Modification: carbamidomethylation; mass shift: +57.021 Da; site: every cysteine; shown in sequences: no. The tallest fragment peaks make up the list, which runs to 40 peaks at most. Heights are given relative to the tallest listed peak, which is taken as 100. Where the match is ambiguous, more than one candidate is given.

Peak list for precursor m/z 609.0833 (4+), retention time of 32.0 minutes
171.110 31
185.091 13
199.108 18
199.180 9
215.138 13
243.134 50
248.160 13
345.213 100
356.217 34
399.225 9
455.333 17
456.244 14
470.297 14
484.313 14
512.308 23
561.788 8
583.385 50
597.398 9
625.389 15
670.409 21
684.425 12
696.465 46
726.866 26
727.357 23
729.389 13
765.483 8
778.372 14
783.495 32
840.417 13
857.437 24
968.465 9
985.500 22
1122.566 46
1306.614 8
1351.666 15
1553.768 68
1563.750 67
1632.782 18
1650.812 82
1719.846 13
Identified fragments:
  248.160 y2 +TK
  345.213 y3 +P
  729.389 y6 +QQQ
  857.437 y7 +Q
  985.500 y8 +Q
  1122.566 y9 +H
  561.788 y9 2+
  1351.666 y11 +TQ
  726.866 y12 2+ +T
  1553.768 y13 +T
  1650.812 y14 +P
  470.297 b4
  583.385 b5 +L
  696.465 b6 +L
  783.495 b7 +S
  456.244 y4-NH3
  840.417 y7-NH3
  968.465 y8-NH3
  1632.782 y14-H2O
  1719.846 y15-H2O
  765.483 b7-H2O
  185.091 internal SP
  199.108 internal PT
  215.138 internal LE-CO
  243.134 internal LE
  356.217 internal LEL
  399.225 internal LSPT
  484.313 internal KLEL
Candidate peptides:
- VKLELLSPTTTQHQQQQQPTK, 0.99
Chemical formula: C105H177N31O35; Error: +0.7 ppm; Backbone bonds with an ion: 13 of 20; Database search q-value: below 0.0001; Protein match: 5-hydroxyisourate hydrolase (SMACR_04493, A0A8S9A055)

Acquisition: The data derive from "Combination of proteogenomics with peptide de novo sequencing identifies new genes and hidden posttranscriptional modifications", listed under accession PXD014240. The sample was sourced from Sordaria macrospora. Experimental condition: strain: R19027 (wild type); genotype: wild type; genome: PRJNA391581; material: mycelium; time: 7 days; medium: BMM liquid medium; method: trypsin digestion, pH 8. The digestion used trypsin.